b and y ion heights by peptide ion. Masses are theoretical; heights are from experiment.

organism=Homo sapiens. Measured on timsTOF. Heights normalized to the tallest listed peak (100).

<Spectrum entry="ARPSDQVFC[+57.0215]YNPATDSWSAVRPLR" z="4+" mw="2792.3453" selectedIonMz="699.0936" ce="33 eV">
<mzs>412.230 451.230 527.257 531.245 536.307 593.820 644.344 655.316 669.798 679.862 728.389 754.384 785.410 866.942 901.453 946.957 1020.491 1061.483 1077.471 1224.547</mzs>
<intensities>34 23 24 36 20 27 31 24 18 39 100 68 42 33 19 31 25 35 13 16</intensities>
<assignment>"b4" "b8++" "b5" "b9++" "y9++" "y10++" "y11++" "b6" "b11++" "y12++" "y13++" "b7" "y14++" "y15++" "b8" "y16++" "y17++" "b9" "b19++" "b10"</assignment>
</Spectrum>

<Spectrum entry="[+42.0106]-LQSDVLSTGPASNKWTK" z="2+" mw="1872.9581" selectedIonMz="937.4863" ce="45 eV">
<mzs>371.193 486.219 585.288 698.372 1176.601 1289.685 1388.753 1503.780</mzs>
<intensities>74 74 60 100 31 95 34 53</intensities>
<assignment>"b3" "b4" "b5" "b6" "y11" "y12" "y13" "y14"</assignment>
</Spectrum>

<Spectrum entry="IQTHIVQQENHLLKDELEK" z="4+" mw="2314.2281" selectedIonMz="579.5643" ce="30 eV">
<mzs>389.239 410.737 480.257 518.282 539.288 593.341 619.841 633.309 692.409 721.381 748.391 761.404 812.420 861.955 874.488 899.484 918.497 948.526 987.026 987.572 1367.717</mzs>
<intensities>47 33 57 24 49 42 80 59 26 46 71 100 37 52 27 22 55 36 51 53 36</intensities>
<assignment>"y3" "b7++" "b4" "y4" "b9++" "b5" "y10++" "y5" "b6" "b12++" "y12++" "y6" "y13++" "y14++" "y7" "b15++" "y15++" "b8" "y16++" "y8" "y11"</assignment>
</Spectrum>

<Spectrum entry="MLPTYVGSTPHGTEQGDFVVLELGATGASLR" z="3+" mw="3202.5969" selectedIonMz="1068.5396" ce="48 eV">
<mzs>245.132 288.203 342.185 375.235 423.246 443.232 446.272 503.294 544.309 593.843 604.341 606.296 643.377 671.827 675.378 705.364 716.912 732.400 736.348 762.385 800.377 845.484 849.417 866.965 886.401 931.486 950.465 959.936 974.527 1009.470 1010.521 1047.518 1059.004 1079.050 1087.611 1115.546 1127.577 1178.101 1180.067 1184.577 1186.679 1221.617 1236.609 1250.127 1265.120 1285.747 1299.661 1300.639 1342.646 1351.163 1381.193 1415.192 1431.717 1432.816 1471.689 1480.243</mzs>
<intensities>3 5 6 6 13 7 10 24 7 11 37 4 9 7 16 22 6 100 5 2 6 46 3 10 5 7 5 15 38 18 6 5 12 7 49 4 9 3 4 4 6 6 8 16 5 4 15 6 7 4 7 6 6 4 5 28</intensities>
<assignment>"b2" "y2" "b3" "y3" "y9++" "b4" "y4" "y5" "y11++" "y12++" "y6" "b5" "y13++" "b13++" "y7" "b6" "y14++" "y8" "b14++" "b7" "b15++" "y9" "b8" "y17++" "b17++" "y18++" "b9" "b18++" "y10" "b19++" "y20++" "b10" "b20++" "y21++" "y11" "b21++" "y22++" "y23++" "b22++" "b11" "y12" "y24++" "b23++" "y25++" "b24++" "y13" "y26++" "b25++" "b13" "b26++" "y27++" "b28++" "y28++" "y14" "b14" "y29++"</assignment>
</Spectrum>

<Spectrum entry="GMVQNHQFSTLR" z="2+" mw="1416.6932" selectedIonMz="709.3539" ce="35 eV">
<mzs>416.196 476.283 530.239 623.351 751.410 888.469 1002.512</mzs>
<intensities>79 99 56 58 83 47 100</intensities>
<assignment>"b4" "y4" "b5" "y5" "y6" "y7" "y8"</assignment>
</Spectrum>